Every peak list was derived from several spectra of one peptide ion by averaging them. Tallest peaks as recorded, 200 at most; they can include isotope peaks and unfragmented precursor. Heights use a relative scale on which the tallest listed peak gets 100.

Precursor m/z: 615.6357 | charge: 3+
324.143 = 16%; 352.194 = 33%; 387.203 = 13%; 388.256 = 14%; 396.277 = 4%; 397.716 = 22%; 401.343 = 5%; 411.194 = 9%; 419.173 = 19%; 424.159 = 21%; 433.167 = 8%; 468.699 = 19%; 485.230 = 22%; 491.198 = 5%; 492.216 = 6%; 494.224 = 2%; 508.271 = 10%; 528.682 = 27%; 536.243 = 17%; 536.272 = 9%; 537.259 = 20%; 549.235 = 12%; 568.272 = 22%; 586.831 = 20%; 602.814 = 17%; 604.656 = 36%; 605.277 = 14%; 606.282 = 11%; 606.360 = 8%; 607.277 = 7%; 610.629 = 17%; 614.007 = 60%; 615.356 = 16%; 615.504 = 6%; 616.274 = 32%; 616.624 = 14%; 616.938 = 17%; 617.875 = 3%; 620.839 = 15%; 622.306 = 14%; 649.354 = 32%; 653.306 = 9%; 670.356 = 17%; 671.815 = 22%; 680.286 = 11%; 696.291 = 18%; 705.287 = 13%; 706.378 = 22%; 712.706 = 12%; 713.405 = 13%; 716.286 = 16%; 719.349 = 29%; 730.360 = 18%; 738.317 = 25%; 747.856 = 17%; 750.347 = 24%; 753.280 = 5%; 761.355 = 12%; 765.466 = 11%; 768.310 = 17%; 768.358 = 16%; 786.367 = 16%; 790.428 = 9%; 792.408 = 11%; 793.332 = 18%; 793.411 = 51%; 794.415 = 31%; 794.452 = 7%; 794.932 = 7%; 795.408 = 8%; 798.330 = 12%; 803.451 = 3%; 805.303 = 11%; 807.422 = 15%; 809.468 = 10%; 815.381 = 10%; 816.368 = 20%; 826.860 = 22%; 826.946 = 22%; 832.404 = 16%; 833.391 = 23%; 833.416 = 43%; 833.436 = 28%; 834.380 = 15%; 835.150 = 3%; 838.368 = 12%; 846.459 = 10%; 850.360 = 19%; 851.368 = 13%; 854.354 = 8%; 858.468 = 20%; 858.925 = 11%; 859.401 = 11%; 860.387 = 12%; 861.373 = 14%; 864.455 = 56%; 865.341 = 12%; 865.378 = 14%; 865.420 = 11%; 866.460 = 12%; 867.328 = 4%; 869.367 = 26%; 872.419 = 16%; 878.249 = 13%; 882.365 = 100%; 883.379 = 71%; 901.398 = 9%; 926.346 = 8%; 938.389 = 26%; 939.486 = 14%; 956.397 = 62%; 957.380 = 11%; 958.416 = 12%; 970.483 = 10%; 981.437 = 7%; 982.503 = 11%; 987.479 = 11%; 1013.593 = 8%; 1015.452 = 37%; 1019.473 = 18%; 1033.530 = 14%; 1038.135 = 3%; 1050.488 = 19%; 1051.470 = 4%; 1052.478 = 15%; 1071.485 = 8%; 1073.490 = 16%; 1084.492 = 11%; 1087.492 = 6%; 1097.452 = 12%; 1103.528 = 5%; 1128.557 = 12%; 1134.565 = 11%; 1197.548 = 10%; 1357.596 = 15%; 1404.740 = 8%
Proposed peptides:
#1 WHEISDNVASGNFLGAK: almost certain, 99%
Monoisotopic mass: 1843.8853 Da | Share of listed intensity explained: 23% | Residues the ladder does not order: W1-H2, E3-S5, N12-F13, L14-K17
Fragment matches: 324.143 (b2); 388.256 (y4); 433.167 (b7-NH3++); 649.354 (y6); 653.306 (b5); 706.378 (y7); 750.347 (b6-H2O); 761.355 (y15++); 768.310 (b6); 793.411 (y8); 794.415 (y8 isotope); 795.408 (y8 2nd isotope); 846.459 (y9-H2O); 864.455 (y9); 865.341 (b7-NH3); 882.365 (b7); 883.379 (b7 isotope); 981.437 (b8); 1052.478 (b9)

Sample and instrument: Species of origin: Zea mays. Fragmentation was done with CID.